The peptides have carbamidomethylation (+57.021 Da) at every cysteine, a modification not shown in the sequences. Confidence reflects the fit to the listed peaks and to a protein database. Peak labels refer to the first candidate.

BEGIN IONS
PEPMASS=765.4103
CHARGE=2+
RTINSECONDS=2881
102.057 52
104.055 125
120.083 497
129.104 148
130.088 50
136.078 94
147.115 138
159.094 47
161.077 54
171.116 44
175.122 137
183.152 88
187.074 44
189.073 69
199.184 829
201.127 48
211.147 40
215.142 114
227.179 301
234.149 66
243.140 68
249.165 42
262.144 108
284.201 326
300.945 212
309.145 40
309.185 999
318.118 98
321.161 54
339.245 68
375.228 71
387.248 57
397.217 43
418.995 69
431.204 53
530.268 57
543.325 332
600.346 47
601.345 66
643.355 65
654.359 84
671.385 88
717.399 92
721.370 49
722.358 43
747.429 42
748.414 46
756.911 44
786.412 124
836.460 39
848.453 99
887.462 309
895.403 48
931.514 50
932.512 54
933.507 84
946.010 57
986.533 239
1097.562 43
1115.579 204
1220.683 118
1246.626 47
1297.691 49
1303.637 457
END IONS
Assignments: no ion series assigned
Shortlist: not identified

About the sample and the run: The sample: material: bacterial cells; medium: meat simulation medium; time: exponential growth phase. Digestion enzyme: trypsin. Recorded with HCD fragmentation (instrument: Q Exactive HF-X).